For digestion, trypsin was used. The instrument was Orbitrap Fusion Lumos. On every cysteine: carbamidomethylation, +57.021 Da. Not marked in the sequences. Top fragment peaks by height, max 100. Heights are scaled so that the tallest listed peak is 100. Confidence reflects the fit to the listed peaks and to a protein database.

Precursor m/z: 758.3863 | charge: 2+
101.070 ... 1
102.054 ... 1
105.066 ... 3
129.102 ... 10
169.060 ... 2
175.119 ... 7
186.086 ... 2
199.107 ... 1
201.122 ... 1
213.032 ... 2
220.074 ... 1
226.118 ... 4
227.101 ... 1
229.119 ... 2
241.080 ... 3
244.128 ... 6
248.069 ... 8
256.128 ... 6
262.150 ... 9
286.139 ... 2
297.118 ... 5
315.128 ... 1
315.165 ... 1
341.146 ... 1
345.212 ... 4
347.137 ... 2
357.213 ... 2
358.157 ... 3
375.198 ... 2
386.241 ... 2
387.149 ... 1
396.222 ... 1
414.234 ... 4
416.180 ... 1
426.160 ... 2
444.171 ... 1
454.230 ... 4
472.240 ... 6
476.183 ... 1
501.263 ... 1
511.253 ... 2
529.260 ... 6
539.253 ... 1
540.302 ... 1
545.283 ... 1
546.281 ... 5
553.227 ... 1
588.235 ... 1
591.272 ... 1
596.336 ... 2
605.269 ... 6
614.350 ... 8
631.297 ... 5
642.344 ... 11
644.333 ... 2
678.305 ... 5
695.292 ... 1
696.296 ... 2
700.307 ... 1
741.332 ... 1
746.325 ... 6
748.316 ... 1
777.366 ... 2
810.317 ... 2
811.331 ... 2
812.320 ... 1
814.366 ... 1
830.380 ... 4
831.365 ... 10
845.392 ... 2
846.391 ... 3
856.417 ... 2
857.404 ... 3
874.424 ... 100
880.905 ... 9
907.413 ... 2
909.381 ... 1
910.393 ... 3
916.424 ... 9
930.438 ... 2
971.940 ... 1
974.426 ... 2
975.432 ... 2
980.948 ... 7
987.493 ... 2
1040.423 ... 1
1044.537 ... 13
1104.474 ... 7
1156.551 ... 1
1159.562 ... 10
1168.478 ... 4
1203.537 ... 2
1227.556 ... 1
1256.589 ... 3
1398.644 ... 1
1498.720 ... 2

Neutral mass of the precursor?
1514.758 Da = 2 × (m/z − 1.00728).

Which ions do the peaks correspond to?
175.119 -> y1 +R | 375.198 -> y3 +AE | 591.272 -> y5 +SE | 678.305 -> y6 +S | 777.366 -> y7 +V | 874.424 -> y8 +P | 1044.537 -> y10 +GI | 1159.562 -> y11 +D | 644.333 -> y12^2+ +K | 229.119 -> b2 +LD | 357.213 -> b3 +K | 472.240 -> b4 +D | 529.260 -> b5 +G | 642.344 -> b6 +I | 856.417 -> y8-18 | 857.404 -> y8-17 | 454.230 -> b4-18 | 511.253 -> b5-18 | 201.122 -> a2 | 501.263 -> a5 | 614.350 -> a6 | 244.128 -> internal DK | 286.139 -> internal DGI | 414.234 -> internal KDGI | 416.180 -> internal DKDG | 102.054 -> Imm-E

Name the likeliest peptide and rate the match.
LDKDGIPVSSEAER
Assignment confidence: 99%
Close rivals: none

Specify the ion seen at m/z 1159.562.
It is y11 at m/z 1159.562: the last 11 residues (DGIPVSSEAER), charge 1+.

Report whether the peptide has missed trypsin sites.
Yes, 1; the enzyme did not cut after K3.

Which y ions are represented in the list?
y1, y3, y5, y6, y7, y8, y10, y11 and y12.